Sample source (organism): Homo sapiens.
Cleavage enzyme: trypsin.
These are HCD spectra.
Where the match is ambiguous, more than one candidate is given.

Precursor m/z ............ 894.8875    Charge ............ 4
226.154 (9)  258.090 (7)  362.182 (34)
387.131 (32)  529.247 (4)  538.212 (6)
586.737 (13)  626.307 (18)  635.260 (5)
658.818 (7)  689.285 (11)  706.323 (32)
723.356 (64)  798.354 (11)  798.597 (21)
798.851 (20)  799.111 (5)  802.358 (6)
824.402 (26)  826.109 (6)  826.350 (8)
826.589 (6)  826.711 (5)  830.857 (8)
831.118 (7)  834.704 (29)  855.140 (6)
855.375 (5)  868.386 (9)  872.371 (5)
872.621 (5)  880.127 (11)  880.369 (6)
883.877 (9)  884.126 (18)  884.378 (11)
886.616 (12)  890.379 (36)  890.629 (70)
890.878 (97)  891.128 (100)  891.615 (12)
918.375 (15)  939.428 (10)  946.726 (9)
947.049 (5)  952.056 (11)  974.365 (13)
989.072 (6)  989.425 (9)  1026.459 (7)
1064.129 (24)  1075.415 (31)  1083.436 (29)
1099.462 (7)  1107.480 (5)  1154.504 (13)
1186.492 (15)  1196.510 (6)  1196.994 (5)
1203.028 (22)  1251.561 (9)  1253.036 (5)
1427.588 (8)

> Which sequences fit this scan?
C(cam)PEPKSC(cam)DTPPPC(cam)PRC(cam)PEPKSC(cam)DTPPPC(cam)PR (near certain, 99%)

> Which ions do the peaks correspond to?
226.154: int. PK, 258.090: b2, 362.182: y6²⁺, 387.131: b3, 529.247: y4, 538.212: b9²⁺, 586.737: b10²⁺, 626.307: y5, 635.260: b11²⁺, 689.285: int. PKSC(cam)DT, 706.323: y12²⁺, 723.356: y6, 798.354: y27⁴⁺, 802.358: y20³⁺, 824.402: y7, 834.704: y21³⁺, 868.386: y22³⁺, 890.379: b15²⁺, 890.629: precursor-NH3⁴⁺, 890.878: y15-NH3²⁺, 918.375: b23³⁺, 939.428: y8, 952.056: b24³⁺, 974.365: b8, 1064.129: y27³⁺, 1075.415: b9, 1083.436: b18²⁺, 1099.462: y9, 1154.504: y19²⁺, 1186.492: y10, 1203.028: y20²⁺, 1251.561: y21²⁺, 1427.588: b24²⁺